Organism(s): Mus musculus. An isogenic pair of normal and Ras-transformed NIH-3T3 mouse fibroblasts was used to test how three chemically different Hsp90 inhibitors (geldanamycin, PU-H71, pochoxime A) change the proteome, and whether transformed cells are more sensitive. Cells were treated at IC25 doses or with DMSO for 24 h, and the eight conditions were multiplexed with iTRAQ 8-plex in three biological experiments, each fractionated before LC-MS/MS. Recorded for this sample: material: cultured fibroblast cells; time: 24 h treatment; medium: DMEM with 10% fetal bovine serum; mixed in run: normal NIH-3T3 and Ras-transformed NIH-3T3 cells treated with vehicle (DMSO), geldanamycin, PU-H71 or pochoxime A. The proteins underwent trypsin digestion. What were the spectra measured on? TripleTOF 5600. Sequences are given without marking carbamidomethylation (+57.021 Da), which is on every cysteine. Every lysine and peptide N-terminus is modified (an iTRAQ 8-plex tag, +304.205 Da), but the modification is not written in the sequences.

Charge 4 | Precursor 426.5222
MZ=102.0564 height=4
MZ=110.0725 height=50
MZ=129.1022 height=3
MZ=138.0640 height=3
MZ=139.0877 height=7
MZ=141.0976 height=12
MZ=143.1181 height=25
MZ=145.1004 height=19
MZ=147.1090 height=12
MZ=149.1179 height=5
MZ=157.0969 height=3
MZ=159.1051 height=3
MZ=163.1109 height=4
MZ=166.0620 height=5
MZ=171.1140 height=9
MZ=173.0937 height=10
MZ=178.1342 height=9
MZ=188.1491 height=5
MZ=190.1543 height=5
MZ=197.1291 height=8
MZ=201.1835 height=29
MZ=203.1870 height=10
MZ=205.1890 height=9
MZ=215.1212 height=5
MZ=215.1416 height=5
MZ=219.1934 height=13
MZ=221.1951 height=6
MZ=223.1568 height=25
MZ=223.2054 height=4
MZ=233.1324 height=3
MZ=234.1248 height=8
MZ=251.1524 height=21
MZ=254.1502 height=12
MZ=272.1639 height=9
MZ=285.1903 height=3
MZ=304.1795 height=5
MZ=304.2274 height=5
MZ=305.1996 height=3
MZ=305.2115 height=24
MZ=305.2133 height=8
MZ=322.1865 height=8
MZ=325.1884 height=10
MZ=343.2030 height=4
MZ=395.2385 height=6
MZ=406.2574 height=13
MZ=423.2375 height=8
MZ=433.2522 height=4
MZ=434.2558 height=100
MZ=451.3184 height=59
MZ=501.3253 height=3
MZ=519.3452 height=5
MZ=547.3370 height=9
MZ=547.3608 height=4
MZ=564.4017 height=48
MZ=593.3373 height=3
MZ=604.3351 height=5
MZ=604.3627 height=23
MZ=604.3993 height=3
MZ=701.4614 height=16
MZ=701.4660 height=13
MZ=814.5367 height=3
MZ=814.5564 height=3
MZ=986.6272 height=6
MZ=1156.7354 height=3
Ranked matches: {"ELGITALHIK": 0.99}
Mods: only the fixed ones
Cleavages seen: 8 of 9
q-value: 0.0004
From protein: Small ribosomal subunit protein uS11 (Rps14, P62264)
Position in protein: 87-96
Residues the ladder does not order: T5-A6
Identified fragments: immonium E = 102.0564, immonium H = 110.0725, internal LG-CO = 143.1181, internal LG = 171.1140, internal TA = 173.0937, internal LH-CO = 223.1568, internal LH = 251.1524, tag ion = 305.2133, internal ALH = 322.1865, a1 = 406.2574, internal TALH = 423.2375, b1 = 434.2558, y1 = 451.3184, a2 = 519.3452, b2 = 547.3370, y2 = 564.4017, b3 = 604.3627, y3 = 701.4614, y4 = 814.5367, y6 = 986.6272, y8 = 1156.7354